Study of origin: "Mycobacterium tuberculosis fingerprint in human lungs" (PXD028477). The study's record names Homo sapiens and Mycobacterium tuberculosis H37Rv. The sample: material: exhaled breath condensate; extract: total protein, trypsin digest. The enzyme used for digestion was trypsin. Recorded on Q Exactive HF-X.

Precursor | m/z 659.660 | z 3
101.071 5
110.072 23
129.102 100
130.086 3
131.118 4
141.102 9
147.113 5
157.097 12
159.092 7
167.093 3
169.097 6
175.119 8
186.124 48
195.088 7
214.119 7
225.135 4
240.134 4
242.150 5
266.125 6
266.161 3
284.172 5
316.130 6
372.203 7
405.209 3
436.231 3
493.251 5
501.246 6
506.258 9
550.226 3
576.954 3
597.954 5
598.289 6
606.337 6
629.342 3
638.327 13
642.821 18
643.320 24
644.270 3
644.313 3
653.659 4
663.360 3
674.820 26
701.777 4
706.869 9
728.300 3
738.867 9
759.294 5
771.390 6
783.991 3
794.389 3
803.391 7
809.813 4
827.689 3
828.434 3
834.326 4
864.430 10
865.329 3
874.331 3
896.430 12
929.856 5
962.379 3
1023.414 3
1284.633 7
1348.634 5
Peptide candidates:
- GKWEKPFEM(+15.99)K(+57.02)HTTER, 0.80
- GKWEKP(+15.99)FEMK(+57.02)HTTER, 0.05
Species: Bos taurus
Neutral mass: 1975.958 Da
Explained peaks for the first candidate: 110.072 -> Imm-H; 159.092 -> Imm-W; 169.097 -> b2-NH3; 175.119 -> y1; 186.124 -> b2; 372.203 -> b3; 405.209 -> y3; 501.246 -> b4; 506.258 -> y4; 597.954 -> y13 3+; 598.289 -> y13 3+ isotope; 629.342 -> b5; 638.327 -> prec-CH4SO 3+; 642.821 -> y10-CH4SO 2+; 643.320 -> y5; 653.659 -> prec-H2O 3+; 674.820 -> y10 2+; 706.869 -> y11-CH4SO 2+; 738.867 -> y11 2+; 771.390 -> y12-CH4SO 2+; 794.389 -> y12-H2O 2+; 803.391 -> y12 2+; 828.434 -> y6; 864.430 -> y13-CH4SO 2+; 896.430 -> y13 2+; 1284.633 -> y10-CH4SO; 1348.634 -> y10